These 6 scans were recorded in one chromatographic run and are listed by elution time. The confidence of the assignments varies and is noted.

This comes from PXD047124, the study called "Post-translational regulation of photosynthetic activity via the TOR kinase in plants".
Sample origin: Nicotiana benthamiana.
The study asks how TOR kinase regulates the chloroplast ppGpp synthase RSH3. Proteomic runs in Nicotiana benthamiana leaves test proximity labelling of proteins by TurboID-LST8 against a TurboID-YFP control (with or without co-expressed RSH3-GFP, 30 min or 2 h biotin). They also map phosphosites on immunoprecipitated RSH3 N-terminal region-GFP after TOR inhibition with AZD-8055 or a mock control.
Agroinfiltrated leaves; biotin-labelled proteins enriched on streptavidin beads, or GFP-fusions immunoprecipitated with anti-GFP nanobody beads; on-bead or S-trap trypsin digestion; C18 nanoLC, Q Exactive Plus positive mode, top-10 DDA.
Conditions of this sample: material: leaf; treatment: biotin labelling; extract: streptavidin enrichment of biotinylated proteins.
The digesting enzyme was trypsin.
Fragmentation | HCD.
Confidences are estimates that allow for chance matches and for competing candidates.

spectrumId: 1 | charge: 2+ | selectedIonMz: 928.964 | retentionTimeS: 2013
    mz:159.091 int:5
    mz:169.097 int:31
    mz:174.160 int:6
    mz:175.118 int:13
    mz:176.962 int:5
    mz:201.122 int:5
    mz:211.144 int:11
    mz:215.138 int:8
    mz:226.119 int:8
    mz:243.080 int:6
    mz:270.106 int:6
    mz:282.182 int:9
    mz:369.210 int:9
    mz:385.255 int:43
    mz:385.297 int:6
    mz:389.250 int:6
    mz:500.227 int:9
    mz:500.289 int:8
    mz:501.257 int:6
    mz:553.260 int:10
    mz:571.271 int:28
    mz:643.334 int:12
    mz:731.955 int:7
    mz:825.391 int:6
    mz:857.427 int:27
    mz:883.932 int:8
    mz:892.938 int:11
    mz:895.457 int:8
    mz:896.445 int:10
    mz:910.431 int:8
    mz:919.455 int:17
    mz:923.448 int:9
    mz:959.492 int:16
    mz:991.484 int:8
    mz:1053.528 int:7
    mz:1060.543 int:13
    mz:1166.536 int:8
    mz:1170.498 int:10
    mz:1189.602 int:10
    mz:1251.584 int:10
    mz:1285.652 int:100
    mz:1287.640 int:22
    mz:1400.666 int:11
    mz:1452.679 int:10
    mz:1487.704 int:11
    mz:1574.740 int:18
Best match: APLSSDPQTTTAWDPLR at M+1 - 99%
Monoisotopic mass: 1854.9112 Da
Explained intensity: 65%
Backbone bonds with an ion: 11 of 16
Labelled peaks:
| m/z | ion |
|---|---|
| 175.118 | y1+ |
| 385.255 | y3+ |
| 500.289 | y4+ |
| 959.492 | y8+ |
| 1060.543 | y9+ |
| 1285.652 | y11+ |
| 643.334 | y11++ |
| 1400.666 | y12+ |
| 1487.704 | y13+ |
| 1574.740 | y14+ |
| 892.938 | y16++ |
| 169.097 | b2+ |
| 282.182 | b3+ |
| 369.210 | b4+ |
| 571.271 | b6+ |
| 883.932 | y16-H2O++ |
| 553.260 | b6-H2O+ |
| 919.455 | parent-H2O++ |
| 201.122 | internal LS |
| 211.144 | internal PL |
| 226.119 | internal PQ |
| 159.091 | immonium W |

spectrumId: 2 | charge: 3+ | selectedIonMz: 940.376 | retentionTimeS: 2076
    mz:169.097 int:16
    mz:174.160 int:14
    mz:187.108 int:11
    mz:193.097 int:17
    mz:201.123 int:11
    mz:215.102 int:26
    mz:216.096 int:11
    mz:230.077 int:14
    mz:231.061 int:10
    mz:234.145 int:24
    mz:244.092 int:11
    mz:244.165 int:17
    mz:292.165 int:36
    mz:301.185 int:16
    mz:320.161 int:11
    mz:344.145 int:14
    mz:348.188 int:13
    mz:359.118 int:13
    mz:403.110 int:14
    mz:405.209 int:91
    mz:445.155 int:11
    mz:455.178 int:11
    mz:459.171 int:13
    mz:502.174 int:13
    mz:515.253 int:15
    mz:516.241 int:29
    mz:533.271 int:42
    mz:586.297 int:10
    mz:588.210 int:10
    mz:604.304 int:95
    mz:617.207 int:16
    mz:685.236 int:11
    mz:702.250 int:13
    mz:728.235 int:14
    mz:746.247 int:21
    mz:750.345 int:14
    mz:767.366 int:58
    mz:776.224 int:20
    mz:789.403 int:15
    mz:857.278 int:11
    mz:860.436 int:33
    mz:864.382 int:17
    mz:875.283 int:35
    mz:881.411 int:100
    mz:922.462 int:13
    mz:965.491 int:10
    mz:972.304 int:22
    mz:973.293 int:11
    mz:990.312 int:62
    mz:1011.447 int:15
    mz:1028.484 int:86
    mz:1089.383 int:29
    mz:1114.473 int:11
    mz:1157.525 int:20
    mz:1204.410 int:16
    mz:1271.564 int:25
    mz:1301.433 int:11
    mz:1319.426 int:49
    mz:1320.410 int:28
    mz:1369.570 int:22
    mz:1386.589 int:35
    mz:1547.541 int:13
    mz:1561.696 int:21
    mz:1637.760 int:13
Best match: VDGDDDEEDVDDIDNEFNYAQGNSK at M+1 - 99%
Monoisotopic mass: 2817.1009 Da
Explained intensity: 76%
Backbone bonds with an ion: 20 of 24
Labelled peaks:
| m/z | ion |
|---|---|
| 234.145 | y2+ |
| 348.188 | y3+ |
| 405.209 | y4+ |
| 533.271 | y5+ |
| 604.304 | y6+ |
| 767.366 | y7+ |
| 881.411 | y8+ |
| 1028.484 | y9+ |
| 1157.525 | y10+ |
| 1271.564 | y11+ |
| 1386.589 | y12+ |
| 750.345 | y13++ |
| 215.102 | b2+ |
| 502.174 | b5+ |
| 617.207 | b6+ |
| 746.247 | b7+ |
| 875.283 | b8+ |
| 990.312 | b9+ |
| 1089.383 | b10+ |
| 1204.410 | b11+ |
| 1319.426 | b12+ |
| 1547.541 | b14+ |
| 515.253 | y5-H2O+ |
| 516.241 | y5-NH3+ |
| 586.297 | y6-H2O+ |
| 864.382 | y8-NH3+ |
| 1011.447 | y9-NH3+ |
| 1369.570 | y12-NH3+ |
| 728.235 | b7-H2O+ |
| 857.278 | b8-H2O+ |
| 972.304 | b9-H2O+ |
| 1301.433 | b12-H2O+ |
| 187.108 | a2+ |
| 216.096 | internal NE-CO |
| 230.077 | internal DN |
| 231.061 | internal DD |
| 244.092 | internal NE |
| 344.145 | internal EDV |
| 359.118 | internal DNE |
| 403.110 | internal DGDD |
| 445.155 | internal DVDD |
| 459.171 | internal EDVD |

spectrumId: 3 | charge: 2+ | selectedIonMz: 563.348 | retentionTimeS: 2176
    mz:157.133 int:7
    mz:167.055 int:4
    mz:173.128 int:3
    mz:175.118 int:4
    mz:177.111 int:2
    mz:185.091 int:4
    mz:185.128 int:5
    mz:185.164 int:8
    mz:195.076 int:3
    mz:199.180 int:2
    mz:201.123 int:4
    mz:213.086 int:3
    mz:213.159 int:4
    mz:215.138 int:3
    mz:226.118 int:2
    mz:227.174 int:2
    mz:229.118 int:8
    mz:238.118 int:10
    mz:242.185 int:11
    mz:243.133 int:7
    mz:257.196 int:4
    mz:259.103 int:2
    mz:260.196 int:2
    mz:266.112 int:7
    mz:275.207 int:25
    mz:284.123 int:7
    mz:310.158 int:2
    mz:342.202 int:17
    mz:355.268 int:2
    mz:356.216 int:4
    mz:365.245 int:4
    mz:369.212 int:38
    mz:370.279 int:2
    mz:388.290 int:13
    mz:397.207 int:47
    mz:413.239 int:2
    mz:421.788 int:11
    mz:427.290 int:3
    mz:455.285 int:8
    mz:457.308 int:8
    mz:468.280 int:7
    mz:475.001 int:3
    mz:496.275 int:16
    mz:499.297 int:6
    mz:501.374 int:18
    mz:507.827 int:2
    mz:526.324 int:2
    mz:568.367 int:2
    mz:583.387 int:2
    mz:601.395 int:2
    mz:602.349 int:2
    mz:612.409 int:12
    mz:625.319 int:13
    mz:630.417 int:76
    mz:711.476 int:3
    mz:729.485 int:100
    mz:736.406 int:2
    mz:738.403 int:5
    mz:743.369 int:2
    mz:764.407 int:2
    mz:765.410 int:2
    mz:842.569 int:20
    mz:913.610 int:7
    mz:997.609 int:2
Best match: EGPLLDLIKK - 98%
Monoisotopic mass: 1124.6805 Da
Explained intensity: 61%
Backbone bonds with an ion: 5 of 9
Labelled peaks:
| m/z | ion |
|---|---|
| 275.207 | y2+ |
| 388.290 | y3+ |
| 501.374 | y4+ |
| 729.485 | y6+ |
| 365.245 | y6++ |
| 842.569 | y7+ |
| 421.788 | y7++ |
| 284.123 | b3+ |
| 397.207 | b4+ |
| 625.319 | b6+ |
| 738.403 | b7+ |
| 257.196 | y2-H2O+ |
| 370.279 | y3-H2O+ |
| 711.476 | y6-H2O+ |
| 266.112 | b3-H2O+ |
| 369.212 | a4+ |
| 199.180 | internal LL-CO |
| 201.123 | internal LD-CO |
| 227.174 | internal LL |
| 229.118 | internal LD |
| 242.185 | internal IK |
| 342.202 | internal LLD |
| 355.268 | internal LIK |
| 455.285 | internal LLDL |

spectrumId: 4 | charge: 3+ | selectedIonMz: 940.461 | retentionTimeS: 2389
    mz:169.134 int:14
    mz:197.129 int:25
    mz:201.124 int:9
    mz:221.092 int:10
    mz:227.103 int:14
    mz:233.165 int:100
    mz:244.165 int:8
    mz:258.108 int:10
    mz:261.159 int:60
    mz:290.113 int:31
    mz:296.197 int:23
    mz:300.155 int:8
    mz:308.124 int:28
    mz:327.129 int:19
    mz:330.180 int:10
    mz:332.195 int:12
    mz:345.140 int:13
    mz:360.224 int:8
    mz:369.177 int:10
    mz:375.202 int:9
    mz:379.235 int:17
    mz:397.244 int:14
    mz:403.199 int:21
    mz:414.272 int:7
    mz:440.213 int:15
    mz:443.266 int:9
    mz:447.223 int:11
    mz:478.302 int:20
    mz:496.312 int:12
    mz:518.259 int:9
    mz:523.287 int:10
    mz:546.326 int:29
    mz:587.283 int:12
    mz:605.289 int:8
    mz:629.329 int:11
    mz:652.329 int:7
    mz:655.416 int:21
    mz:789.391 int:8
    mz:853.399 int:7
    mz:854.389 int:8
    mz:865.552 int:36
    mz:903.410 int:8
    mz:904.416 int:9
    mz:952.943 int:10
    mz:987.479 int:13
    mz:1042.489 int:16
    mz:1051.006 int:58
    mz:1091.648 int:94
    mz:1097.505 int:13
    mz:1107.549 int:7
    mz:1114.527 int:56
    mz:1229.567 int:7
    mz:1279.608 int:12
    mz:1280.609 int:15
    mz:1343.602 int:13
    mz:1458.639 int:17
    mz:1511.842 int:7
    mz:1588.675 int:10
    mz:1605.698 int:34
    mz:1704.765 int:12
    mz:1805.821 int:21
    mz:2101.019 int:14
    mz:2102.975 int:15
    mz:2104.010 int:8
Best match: FIADASIPVVTVFDNDPNNHEYVNK at M+1 - 99%
Monoisotopic mass: 2817.3610 Da
Explained intensity: 59%
Backbone bonds with an ion: 19 of 24
Labelled peaks:
| m/z | ion |
|---|---|
| 360.224 | y3+ |
| 523.287 | y4+ |
| 652.329 | y5+ |
| 789.391 | y6+ |
| 1114.527 | y9+ |
| 1229.567 | y10+ |
| 1343.602 | y11+ |
| 1458.639 | y12+ |
| 1605.698 | y13+ |
| 1704.765 | y14+ |
| 1805.821 | y15+ |
| 903.410 | y15++ |
| 952.943 | y16++ |
| 2101.019 | y18+ |
| 1051.006 | y18++ |
| 1107.549 | y19++ |
| 261.159 | b2+ |
| 332.195 | b3+ |
| 447.223 | b4+ |
| 518.259 | b5+ |
| 605.289 | b6+ |
| 1279.608 | b23++ |
| 1097.505 | y9-NH3+ |
| 1588.675 | y13-NH3+ |
| 1042.489 | y18-NH3++ |
| 587.283 | b6-H2O+ |
| 233.165 | a2+ |
| 169.134 | internal PV-CO |
| 197.129 | internal PV |
| 201.124 | internal SI |
| 258.108 | internal ADA |
| 296.197 | internal PVV |
| 300.155 | internal IAD |
| 327.129 | internal NDP |
| 345.140 | internal ADAS |
| 397.244 | internal SIPV |
| 496.312 | internal PVVTV |

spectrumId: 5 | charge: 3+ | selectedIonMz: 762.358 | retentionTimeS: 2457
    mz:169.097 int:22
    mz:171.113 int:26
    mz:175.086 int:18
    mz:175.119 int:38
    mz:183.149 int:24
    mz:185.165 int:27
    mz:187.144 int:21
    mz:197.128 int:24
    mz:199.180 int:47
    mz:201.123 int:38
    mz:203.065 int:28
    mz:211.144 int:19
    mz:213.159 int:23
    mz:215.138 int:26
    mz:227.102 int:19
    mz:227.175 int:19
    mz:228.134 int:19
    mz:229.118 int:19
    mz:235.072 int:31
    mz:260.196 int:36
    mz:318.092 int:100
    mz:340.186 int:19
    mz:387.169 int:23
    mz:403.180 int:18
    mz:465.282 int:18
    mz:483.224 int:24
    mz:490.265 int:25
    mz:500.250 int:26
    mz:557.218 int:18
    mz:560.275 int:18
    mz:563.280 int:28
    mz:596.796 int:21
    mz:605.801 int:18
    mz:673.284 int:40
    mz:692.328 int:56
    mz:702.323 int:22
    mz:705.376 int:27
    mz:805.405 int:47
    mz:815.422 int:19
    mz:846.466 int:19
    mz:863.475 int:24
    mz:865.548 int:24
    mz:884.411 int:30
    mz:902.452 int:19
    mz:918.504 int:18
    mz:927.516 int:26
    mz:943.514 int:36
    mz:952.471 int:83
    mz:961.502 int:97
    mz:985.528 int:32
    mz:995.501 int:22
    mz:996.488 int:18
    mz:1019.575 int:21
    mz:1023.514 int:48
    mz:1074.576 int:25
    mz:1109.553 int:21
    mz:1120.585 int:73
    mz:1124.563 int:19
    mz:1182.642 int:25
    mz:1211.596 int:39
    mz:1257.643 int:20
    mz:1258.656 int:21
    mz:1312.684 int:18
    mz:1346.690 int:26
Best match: GLM(ox)SLPADGSESTAFIEDW(ox)VK - 40%; or anything else - 60%
Labelled peaks:
| m/z | ion |
|---|---|
| 563.280 | y4+ |
| 692.328 | y5+ |
| 805.405 | y6+ |
| 952.471 | y7+ |
| 1023.514 | y8+ |
| 1124.563 | y9+ |
| 1211.596 | y10+ |
| 884.411 | y16++ |
| 171.113 | b2+ |
| 387.169 | b4-H2O+ |
| 500.250 | b5-H2O+ |
| 557.218 | internal PADGSE |

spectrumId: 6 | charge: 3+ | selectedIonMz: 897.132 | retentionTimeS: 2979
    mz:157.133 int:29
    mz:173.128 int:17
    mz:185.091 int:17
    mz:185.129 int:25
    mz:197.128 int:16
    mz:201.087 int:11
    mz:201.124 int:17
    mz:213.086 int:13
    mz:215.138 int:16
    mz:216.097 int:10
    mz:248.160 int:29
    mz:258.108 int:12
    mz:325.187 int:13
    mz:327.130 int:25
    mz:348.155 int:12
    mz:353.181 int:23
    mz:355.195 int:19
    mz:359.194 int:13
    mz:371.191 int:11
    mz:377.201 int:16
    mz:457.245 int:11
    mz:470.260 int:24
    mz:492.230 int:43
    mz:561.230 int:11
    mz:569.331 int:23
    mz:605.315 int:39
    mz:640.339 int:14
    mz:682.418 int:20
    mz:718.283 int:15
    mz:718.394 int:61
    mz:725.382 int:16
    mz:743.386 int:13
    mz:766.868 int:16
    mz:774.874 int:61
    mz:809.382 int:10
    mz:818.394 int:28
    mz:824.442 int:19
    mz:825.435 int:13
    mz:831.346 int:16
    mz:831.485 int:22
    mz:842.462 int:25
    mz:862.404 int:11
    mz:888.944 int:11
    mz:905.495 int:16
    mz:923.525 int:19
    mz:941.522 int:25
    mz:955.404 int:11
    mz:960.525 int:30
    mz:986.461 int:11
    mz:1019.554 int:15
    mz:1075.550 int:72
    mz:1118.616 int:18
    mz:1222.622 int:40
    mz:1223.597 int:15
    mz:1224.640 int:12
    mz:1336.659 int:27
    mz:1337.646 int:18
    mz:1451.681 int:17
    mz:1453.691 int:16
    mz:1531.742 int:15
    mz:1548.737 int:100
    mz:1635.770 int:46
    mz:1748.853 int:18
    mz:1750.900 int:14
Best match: unidentified